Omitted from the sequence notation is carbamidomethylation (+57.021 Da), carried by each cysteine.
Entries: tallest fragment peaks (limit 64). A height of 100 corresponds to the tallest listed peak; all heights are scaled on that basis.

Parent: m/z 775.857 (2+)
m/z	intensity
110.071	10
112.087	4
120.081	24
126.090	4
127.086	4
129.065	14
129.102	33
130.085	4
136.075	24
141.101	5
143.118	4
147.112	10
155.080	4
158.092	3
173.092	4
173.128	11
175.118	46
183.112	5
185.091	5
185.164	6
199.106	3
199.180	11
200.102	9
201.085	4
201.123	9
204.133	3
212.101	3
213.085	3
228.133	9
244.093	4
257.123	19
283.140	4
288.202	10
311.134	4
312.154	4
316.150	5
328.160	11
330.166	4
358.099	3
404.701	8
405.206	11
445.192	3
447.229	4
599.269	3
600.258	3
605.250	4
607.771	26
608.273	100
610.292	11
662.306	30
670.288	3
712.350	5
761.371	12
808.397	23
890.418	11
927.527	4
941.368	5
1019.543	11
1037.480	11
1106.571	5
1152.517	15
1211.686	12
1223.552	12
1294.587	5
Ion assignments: 175.118 y1 +R, 662.306 y6, 761.371 y7 +V, 890.418 y8 +E, 1037.480 y9 +F, 1152.517 y10 +D, 1223.552 y11 +A, 1294.587 y12 +A, 129.065 b2 +GA, 257.123 b3 +Q, 328.160 b4 +A, 158.092 y1-NH3, 311.134 b4-NH3, 112.087 immonium R-NH3, 120.081 immonium F
Proposed sequence: GAQAADFEVPTSSDR (99%)
Mods: none
Molecular formula: C64H99N19O26
Matched intensity: 32%
Cleavages seen: 9 of 14
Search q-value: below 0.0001
Source protein: NAD(P)(+) transhydrogenase (Si-specific) (PHATRDRAFT_45428, B7FXN2)
Species: Phaeodactylum tricornutum

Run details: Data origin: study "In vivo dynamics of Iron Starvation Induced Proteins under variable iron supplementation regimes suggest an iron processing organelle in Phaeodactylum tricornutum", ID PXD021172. This one is from Phaeodactylum tricornutum. Recorded for this sample: material: cells. Digest: trypsin. For these measurements the instrument was Q Exactive Plus.